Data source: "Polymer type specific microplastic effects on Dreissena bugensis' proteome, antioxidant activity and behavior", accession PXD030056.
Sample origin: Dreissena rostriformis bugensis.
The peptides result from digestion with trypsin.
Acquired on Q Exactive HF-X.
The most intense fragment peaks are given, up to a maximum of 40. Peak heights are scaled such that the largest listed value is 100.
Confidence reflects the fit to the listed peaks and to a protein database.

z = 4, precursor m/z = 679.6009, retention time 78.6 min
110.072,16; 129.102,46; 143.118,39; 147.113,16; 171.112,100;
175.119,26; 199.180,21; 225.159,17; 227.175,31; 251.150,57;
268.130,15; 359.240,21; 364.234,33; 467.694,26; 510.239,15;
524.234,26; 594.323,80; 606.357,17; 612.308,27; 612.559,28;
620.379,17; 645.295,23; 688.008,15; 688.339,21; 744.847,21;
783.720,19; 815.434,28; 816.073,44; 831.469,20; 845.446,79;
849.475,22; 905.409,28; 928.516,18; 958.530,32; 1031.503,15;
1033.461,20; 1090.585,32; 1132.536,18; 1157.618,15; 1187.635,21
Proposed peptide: VAVPSTVHC[+57.0215]DHLIEAQLGGEKDLAR [90%]
Modified residues: carbamidomethylation on C9; Formula: C116H191N35O38S; Calculated mass: 2714.3810 Da; Error: -2.4 ppm; Bonds covered: 9 of 24; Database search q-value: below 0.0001; Neutral mass: 2714.374 Da
Explained peaks: 171.112: b2 | 845.446: y8 | 816.073: y22^3+ | 143.118: a2 | 364.234: int. HLI | 958.530: y9 | 612.559: y22^4+ 13C | 612.308: y22^4+ | 175.119: y1 | 688.339: y18^3+ 13C | 359.240: y3 | 783.720: y21^3+ | 110.072: imm. H | 1031.503: y18^2+ | 1157.618: y11 | 688.008: y18^3+